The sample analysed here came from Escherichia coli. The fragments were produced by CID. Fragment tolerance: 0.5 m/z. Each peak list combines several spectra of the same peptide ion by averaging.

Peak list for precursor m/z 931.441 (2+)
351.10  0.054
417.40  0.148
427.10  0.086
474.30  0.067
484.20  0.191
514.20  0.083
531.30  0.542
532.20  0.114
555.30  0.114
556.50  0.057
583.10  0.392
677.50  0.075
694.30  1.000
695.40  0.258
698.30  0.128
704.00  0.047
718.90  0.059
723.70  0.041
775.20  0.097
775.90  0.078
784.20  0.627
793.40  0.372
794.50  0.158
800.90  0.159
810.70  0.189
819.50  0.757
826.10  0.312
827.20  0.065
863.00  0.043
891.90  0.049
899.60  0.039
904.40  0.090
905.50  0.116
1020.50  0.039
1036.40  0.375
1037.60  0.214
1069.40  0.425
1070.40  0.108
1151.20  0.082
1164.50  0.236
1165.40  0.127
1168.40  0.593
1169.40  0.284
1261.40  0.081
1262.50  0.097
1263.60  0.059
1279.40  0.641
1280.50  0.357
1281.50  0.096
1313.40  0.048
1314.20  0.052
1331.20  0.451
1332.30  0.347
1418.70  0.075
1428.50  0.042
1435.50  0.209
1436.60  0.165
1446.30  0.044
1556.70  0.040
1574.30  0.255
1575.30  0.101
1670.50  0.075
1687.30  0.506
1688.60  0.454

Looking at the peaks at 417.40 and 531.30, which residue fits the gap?
The two peaks differ by 113.90; this matches asparagine (N), residue mass 114.04.

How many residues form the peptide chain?
It has 17 residues.

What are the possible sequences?
Q[-17.0265]IAMGVDGANEVYNEIR
Reliability: 99%

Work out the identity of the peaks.
417.40 is y3, 531.30 is y4, 694.30 is y5, 793.40 is y6, 1036.40 is y8, 1164.50 is y10, 1279.40 is y11, 1435.50 is y13, 784.20 is y14^2+, 819.50 is y15^2+, 427.10 is b4, 484.20 is b5, 583.10 is b6, 698.30 is b7, 826.10 is b9, 1069.40 is b11, 1168.40 is b12, 514.20 is y4-NH3, 904.40 is y7-H2O, 1261.40 is y11-H2O, 1262.50 is y11-NH3, 1418.70 is y13-NH3, 1313.40 is b13-H2O, 1428.50 is b14-NH3, 1556.70 is b15-H2O, 1670.50 is b16-NH3, 555.30 is a6, 532.20 is y4 13C, 695.40 is y5 13C, 794.50 is y6 13C, 827.20 is b9 13C, 1037.60 is y8 13C, 1070.40 is b11 13C, 1165.40 is y10 13C, 1169.40 is b12 13C, 1263.60 is y11-NH3 13C, 1280.50 is y11 13C, 1436.60 is y13 13C

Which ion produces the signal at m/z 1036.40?
Peak m/z 1036.40 -> y8: the last 8 residues (NEVYNEIR), charge 1+.